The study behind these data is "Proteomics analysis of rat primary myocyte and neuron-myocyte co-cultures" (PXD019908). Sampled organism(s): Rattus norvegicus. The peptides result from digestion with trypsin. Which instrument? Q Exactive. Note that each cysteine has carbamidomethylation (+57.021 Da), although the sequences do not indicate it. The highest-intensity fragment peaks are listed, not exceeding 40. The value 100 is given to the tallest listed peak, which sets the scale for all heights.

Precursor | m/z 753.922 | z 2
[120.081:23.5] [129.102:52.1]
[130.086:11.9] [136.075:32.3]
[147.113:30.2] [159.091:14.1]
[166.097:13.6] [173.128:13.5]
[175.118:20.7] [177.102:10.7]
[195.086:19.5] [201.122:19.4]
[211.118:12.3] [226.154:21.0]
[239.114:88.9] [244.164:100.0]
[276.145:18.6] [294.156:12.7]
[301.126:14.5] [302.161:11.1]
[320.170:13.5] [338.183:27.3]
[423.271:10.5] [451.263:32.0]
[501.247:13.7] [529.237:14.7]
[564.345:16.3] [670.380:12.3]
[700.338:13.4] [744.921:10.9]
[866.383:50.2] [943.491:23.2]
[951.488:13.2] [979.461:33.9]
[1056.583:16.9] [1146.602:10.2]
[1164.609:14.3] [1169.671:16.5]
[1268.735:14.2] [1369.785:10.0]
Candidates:
1. HTVIISWGGVNVPK (confidence 99%)
Calculated monoisotopic mass: 1505.8354 Da | Matched intensity: 68% | From protein: Filamin-C (Flnc, D3ZHA0) | Position in protein: 739-752 | Measured neutral mass: 1505.829 Da | Order not shown by the fragments: S6-W7, V10-N11
Fragment ions: 147.11 (y1), 244.16 (y2), 670.38 (y7), 943.49 (y9), 1056.58 (y10), 1169.67 (y11), 1268.74 (y12), 1369.79 (y13), 239.11 (b2), 338.18 (b3), 451.26 (b4), 564.35 (b5), 951.49 (b9), 1164.61 (b11), 129.10 (y1-H2O), 130.09 (y1-NH3), 226.15 (y2-H2O), 320.17 (b3-H2O), 1146.60 (b11-H2O), 211.12 (a2), 423.27 (a4), 744.92 (p-H2O++), 173.13 (TV-CO internal), 201.12 (TV internal), 301.13 (WGG internal), 159.09 (immonium W)